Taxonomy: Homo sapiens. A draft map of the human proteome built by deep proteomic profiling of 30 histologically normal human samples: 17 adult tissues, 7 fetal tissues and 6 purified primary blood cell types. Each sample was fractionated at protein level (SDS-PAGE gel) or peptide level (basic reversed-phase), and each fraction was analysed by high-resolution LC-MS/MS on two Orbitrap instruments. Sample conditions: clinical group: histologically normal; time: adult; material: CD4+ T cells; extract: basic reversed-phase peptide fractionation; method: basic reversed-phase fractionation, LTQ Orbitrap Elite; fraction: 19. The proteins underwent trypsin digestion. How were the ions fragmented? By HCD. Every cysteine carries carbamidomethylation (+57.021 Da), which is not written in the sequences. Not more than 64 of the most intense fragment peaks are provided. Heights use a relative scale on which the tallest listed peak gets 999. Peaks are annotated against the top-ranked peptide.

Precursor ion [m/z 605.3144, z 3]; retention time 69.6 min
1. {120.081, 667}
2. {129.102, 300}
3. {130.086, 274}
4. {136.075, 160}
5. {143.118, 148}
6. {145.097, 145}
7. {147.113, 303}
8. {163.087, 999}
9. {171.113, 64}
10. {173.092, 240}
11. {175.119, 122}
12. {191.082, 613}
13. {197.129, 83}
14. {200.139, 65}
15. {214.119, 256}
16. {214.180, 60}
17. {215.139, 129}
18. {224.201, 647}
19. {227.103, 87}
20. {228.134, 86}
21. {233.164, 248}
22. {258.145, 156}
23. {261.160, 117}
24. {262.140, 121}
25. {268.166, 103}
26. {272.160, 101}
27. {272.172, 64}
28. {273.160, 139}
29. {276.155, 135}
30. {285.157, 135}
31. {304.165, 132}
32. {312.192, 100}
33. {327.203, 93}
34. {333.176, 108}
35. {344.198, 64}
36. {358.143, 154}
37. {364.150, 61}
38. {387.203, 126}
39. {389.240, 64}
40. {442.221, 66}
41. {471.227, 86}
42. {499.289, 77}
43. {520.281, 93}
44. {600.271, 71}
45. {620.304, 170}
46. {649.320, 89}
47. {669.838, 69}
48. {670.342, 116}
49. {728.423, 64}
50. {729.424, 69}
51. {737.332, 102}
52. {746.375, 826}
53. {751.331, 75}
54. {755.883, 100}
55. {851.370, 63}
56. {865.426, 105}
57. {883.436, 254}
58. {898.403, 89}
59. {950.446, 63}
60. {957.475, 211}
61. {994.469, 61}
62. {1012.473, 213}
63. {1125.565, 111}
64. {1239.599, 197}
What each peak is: y1 at 147.11 | y2 at 276.16 | y3 at 389.24 | y4 at 520.28 | y5 at 649.32 | y6 at 746.38 | y7 at 883.44 | y7++ at 442.22 | y8 at 1012.47 | y9 at 1125.57 | y10 at 1239.60 | y10++ at 620.30 | y11++ at 669.84 | y13++ at 755.88 | b1 at 191.08 | b2 at 304.17 | y1-H2O at 129.10 | y1-NH3 at 130.09 | y2-H2O at 258.15 | y7-H2O at 865.43 | y8-H2O at 994.47 | b3-H2O at 387.20 | a1 at 163.09 | internal-AV-CO at 143.12 | internal-TA-CO at 145.10 | internal-AV at 171.11 | internal-TA at 173.09 | internal-LT-H2O at 197.13 | internal-NL-CO at 200.14 | internal-VN at 214.12 | internal-LT at 215.14 | internal-PE at 227.10 | internal-NL at 228.13 | internal-TAV at 272.16 | internal-AVN at 285.16 | internal-VNL at 327.20 | internal-PEM at 358.14 | internal-PEML at 471.23 | internal-PEMLE at 600.27 | Imm-F at 120.08
Plausible peptides:
- (carb)-FLTAVNLEHPEMLEK: 90%
Monoisotopic mass: 1812.9080 Da; Precursor error: +7.4 ppm; Explained intensity: 73%; Protein: Glutathione S-transferase kappa 1 (GSTK1, Q9Y2Q3); Position in protein: 102-116; Neutral mass: 1812.921 Da; Order not shown by the fragments: T3-A4